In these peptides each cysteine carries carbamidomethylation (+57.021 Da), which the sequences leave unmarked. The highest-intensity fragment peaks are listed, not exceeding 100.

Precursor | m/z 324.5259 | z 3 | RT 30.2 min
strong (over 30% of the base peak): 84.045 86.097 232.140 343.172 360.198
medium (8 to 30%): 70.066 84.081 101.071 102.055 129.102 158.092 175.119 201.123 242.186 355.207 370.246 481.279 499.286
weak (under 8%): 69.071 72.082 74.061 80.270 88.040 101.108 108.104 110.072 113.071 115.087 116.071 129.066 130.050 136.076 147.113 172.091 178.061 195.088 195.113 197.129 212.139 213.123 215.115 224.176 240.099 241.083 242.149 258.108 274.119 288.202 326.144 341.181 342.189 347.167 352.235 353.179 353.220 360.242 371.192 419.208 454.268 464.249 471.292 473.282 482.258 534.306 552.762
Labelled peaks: 175.119 y(1) +R, 232.140 y(2) +G, 360.198 y(3) +Q, 473.282 y(4) +L, 242.186 b(2) +KL, 370.246 b(3) +Q, 499.286 b(4) +E, 158.092 y(1)-NH3, 215.115 y(2)-NH3, 342.189 y(3)-H2O, 343.172 y(3)-NH3, 172.091 y(3)-NH3++, 224.176 b(2)-H2O, 352.235 b(3)-H2O, 353.220 b(3)-NH3, 481.279 b(4)-H2O, 482.258 b(4)-NH3, 101.108 a(1), 471.292 a(4), 240.099 int(QE-H2O), 242.149 int(LQ), 258.108 int(QE), 353.179 int(LQE-H2O), 371.192 int(LQE), 84.045 imm E-H2O, 84.081 imm K-NH3, 86.097 imm L/I, 101.071 imm Q, 102.055 imm E
Likeliest peptide: KLQELQGR
How sure: near certain, 99%
Mods: none; Chemical formula: C41H74N14O13; Intensity explained: 73%; Bond coverage: 6 of 7; Termini: one end was not made by the enzyme

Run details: Proteins were proteolysed with trypsin. The data come from Q Exactive Plus.